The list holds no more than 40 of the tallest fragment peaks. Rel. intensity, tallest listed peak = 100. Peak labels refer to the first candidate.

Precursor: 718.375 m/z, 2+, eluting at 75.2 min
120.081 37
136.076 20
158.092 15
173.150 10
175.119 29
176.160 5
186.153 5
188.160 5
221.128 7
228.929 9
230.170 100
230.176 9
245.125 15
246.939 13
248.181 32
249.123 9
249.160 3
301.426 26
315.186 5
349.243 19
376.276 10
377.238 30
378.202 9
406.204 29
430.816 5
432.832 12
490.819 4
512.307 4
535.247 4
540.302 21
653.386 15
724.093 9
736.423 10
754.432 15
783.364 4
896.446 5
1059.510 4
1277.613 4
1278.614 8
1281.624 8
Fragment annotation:
mz,ion
175.12,y1 +R
406.20,y4 +GSS
535.25,y5 +E
783.36,y7 +TF
896.45,y8 +L
1059.51,y9 +Y
377.24,b1 +(tmt)-F
540.30,b2 +Y
653.39,b3 +L
754.43,b4 +T
158.09,y1-17
245.13,y2-17
736.42,b4-18
349.24,a1
512.31,a2
221.13,int(TF-28)
249.12,int(TF)
378.20,int(YLT)
120.08,immonium F
136.08,immonium Y
230.17,whole tag
Likeliest peptide: (tmt)-FYLTFEGSSR [very strong, 99%]
Modified residues: a TMT 6/10/11-plex tag on the N-terminus
Backbone bonds with an ion: 7 of 9

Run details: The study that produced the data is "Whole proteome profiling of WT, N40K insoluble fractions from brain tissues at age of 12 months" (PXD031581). Organism(s): Mus musculus. Sample details: run type: fraction series; material: hippocampus; time: 12 months of age; extract: RIPA-insoluble fraction (8 M urea, 2% SDS); tmt mix: wild type and N40K transgenic; fraction: 30. Protein cleavage by trypsin. Fragment spectra were generated by HCD and measured on Q Exactive HF.